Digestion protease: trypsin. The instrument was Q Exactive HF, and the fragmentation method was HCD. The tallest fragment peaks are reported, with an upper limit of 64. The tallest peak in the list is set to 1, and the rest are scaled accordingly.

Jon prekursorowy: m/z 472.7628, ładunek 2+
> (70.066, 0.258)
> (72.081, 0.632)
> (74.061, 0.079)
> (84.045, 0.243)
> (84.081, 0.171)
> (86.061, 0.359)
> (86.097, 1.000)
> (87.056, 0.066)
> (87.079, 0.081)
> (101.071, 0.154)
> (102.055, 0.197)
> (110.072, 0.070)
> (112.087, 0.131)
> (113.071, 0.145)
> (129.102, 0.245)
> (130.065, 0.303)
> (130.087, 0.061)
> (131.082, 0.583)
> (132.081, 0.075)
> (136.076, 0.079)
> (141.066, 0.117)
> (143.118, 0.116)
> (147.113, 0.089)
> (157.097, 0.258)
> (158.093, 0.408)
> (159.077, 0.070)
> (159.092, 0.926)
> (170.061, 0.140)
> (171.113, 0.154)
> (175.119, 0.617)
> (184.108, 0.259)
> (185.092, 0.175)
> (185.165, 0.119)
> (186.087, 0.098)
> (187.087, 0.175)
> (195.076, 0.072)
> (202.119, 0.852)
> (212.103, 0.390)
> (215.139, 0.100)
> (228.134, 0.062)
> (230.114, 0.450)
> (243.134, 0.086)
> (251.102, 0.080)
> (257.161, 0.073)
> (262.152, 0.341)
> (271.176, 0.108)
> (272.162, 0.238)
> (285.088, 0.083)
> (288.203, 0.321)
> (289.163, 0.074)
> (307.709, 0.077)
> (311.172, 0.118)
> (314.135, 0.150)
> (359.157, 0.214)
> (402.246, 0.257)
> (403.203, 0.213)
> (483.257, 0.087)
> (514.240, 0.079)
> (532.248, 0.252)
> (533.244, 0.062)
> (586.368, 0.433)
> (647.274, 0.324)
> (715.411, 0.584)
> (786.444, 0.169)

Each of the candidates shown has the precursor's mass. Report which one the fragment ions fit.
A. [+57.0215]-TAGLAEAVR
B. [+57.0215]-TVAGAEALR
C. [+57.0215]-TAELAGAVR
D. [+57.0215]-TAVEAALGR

[+57.0215]-TAELAGAVR, labeled C.

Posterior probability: 90%
Ions assigned: 72.08: imm V | 74.06: imm T | 84.05: imm E-18 | 86.10: imm L/I | 102.06: imm E | 112.09: imm R-17 | 131.08: a1 | 143.12: int. AV-28 | 158.09: y1-17 | 159.08: b1 | 171.11: int. AV | 175.12: y1 | 202.12: a2 | 212.10: b2-18 | 215.14: int. EL-28 | 228.13: int. GAV | 230.11: b2 | 243.13: int. EL | 257.16: y2-17 | 359.16: b3 | 402.25: y4 | 586.37: y6 | 715.41: y7 | 786.44: y8